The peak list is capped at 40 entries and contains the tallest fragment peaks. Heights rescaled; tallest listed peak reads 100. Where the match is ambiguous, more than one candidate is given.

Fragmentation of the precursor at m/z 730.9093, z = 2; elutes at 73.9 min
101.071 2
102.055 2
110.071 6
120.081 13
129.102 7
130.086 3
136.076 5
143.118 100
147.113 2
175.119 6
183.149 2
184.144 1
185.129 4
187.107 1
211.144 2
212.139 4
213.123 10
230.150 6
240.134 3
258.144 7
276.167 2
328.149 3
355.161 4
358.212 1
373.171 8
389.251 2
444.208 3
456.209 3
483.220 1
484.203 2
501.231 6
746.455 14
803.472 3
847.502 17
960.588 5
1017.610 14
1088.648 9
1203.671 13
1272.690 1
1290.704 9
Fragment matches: [(175.119, "y1"), (276.167, "y2"), (389.251, "y3"), (746.455, "y6"), (847.502, "y7"), (960.588, "y8"), (1017.610, "y9"), (1088.648, "y10"), (1203.671, "y11"), (1290.704, "y12"), (258.144, "b2"), (373.171, "b3"), (444.208, "b4"), (501.231, "b5"), (1272.690, "y12-H2O"), (240.134, "b2-H2O"), (355.161, "b3-H2O"), (483.220, "b5-H2O"), (143.118, "a1"), (230.150, "a2"), (183.149, "internal PL-CO"), (211.144, "internal PL"), (358.212, "internal PLF"), (120.081, "immonium F")]
Peptide candidates:
1. (cam)-LSDAGITPLFLTR	75%

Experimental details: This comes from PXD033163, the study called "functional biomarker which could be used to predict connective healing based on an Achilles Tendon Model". Taxon: Homo sapiens. Sample conditions: material: Achilles tendon biopsy; clinical group: acute Achilles tendon rupture; method: C18 nanoLC, Q Exactive HF, data-dependent HCD. The digestion used trypsin. Fragmentation method: HCD.